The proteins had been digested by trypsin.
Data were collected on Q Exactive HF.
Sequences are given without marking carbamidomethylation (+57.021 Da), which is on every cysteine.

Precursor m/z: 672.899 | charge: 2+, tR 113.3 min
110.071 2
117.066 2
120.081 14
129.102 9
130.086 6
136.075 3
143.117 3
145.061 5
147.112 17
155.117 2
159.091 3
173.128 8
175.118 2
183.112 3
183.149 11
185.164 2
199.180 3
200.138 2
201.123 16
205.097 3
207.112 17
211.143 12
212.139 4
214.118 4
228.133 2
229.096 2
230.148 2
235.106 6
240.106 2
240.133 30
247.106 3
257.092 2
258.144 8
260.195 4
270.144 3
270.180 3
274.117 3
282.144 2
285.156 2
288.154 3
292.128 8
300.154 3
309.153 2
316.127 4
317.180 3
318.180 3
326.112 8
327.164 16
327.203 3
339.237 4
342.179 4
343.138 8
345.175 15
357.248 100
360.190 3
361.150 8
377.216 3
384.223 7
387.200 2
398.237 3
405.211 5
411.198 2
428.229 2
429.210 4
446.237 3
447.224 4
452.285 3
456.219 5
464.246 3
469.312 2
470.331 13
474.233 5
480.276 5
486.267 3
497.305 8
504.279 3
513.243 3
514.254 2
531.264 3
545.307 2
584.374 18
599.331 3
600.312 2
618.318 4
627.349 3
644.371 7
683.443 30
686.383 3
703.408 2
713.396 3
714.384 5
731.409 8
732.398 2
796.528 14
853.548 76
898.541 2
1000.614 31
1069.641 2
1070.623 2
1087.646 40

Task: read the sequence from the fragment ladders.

For precursor m/z 672.899 and charge 2+: neutral mass 1343.783 Da.

In the y series, reading runs from the C-terminus and begins at water plus a proton (19.018):
y1 147.112: +128.094 = K
y2 260.195: +113.083 = L/I
y3 357.248: +97.053 = P
y4 470.331: +113.083 = L/I
y5 584.374: +114.043 = N
y6 683.443: +99.069 = V
y7 796.528: +113.085 = L/I
y8 853.548: +57.020 = G
y9 1000.614: +147.066 = F
y10 1087.646: +87.032 = S
Taking the last y ion from MH+ leaves 257.14 = tentatively E + K, or R + T, order unknown

The b-ion series, read from the N-terminus, with a start of 1.007 (one proton):
b2 145.061: +144.054 = tentatively G + S, order unknown
b3 258.144: +113.083 = L/I
b4 345.175: +87.031 = S

Sequence with mass gaps: <144.054>LSFGLVNLPLK. L is written for L/I.

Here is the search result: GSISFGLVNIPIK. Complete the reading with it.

144.054 = GS (calculated 144.053)
The whole peptide comes to 1343.781 Da, against 1343.783 measured.

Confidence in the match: secure, 99%
Peak identities: 147.112: y1; 260.195: y2; 357.248: y3; 470.331: y4; 584.374: y5; 683.443: y6; 796.528: y7; 853.548: y8; 1000.614: y9; 1087.646: y10; 145.061: b2; 258.144: b3; 345.175: b4; 129.102: y1-H2O; 130.086: y1-NH3; 339.237: y3-H2O; 1069.641: y10-H2O; 1070.623: y10-NH3; 240.133: b3-H2O; 327.164: b4-H2O; 474.233: b5-H2O; 117.066: a2; 230.148: a3; 317.180: a4; 173.128: internal SI-CO; 183.112: internal SI-H2O; 183.149: internal IP-CO; 200.138: internal NI-CO; 201.123: internal SI; 205.097: internal FG; 207.112: internal SF-CO; 211.143: internal IP; 214.118: internal VN; 228.133: internal NI; 235.106: internal SF; 270.144: internal SIS-H2O; 270.180: internal GLV; 274.117: internal SFG-H2O; 288.154: internal SIS; 292.128: internal SFG; 318.180: internal FGL; 327.203: internal LVN; 384.223: internal GLVN; 405.211: internal ISFG; 120.081: Imm-F